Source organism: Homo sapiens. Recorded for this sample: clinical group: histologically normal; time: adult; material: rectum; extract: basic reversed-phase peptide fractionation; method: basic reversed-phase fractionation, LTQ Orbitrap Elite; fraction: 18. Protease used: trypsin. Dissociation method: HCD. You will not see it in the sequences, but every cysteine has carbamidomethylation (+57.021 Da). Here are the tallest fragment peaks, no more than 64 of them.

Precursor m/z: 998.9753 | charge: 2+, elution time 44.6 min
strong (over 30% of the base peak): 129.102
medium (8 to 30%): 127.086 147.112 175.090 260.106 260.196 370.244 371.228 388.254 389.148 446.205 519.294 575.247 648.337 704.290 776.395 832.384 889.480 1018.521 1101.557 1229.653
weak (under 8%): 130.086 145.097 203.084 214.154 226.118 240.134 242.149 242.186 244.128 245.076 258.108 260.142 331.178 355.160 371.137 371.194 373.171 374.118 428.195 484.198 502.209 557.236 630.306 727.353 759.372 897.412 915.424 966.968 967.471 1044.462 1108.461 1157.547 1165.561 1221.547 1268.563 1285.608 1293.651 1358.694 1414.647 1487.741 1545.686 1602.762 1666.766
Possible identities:
#1 AMKDEEKM(+15.99)EIQEMQLK (0.50)
#2 AMKDEEKM(+15.99)ELQEMQLK (0.50)
Mass alone cannot separate the I and L versions.
Neutral mass: 1995.936 Da
Assigned peaks, assuming the first: y1-H2O (129.102), y1-NH3 (130.086), y1 (147.112), a2 (175.090), b2 (203.084), int IQ-CO (214.154), int IQ (242.149), y2-H2O (242.186), int KD (244.128), int DE (245.076), int QE (258.108), int MQ (260.106), int MK (260.142), y2 (260.196), b3 (331.178), int KDE-H2O (355.160), y3-H2O (370.244), int QEM-H2O (371.137), int EIQ (371.194), y3-NH3 (371.228), int KDE (373.171), int DEE (374.118), y3 (388.254), int QEM (389.148), b4-H2O (428.195), b4 (446.205), y4 (519.294), b5-H2O (557.236), b5 (575.247), y5 (648.337), b6 (704.290), y6-NH3 (759.372), y6 (776.395), b7 (832.384), y7 (889.480), b8-CH4SO (915.424), precursor-CH4SO²⁺ (966.968), precursor-CH4SO²⁺ isotope (967.471), y8 (1018.521), b9-CH4SO (1044.462), y9-CH4SO (1101.557), b9 (1108.461), b10-CH4SO (1157.547), y9 (1165.561), b10 (1221.547), y10-CH4SO (1229.653), b11-CH4SO (1285.608), y10 (1293.651), y11-CH4SO (1358.694), b12-CH4SO (1414.647), y12-CH4SO (1487.741), b13-CH4SO (1545.686), y13-CH4SO (1602.762), y13 (1666.766)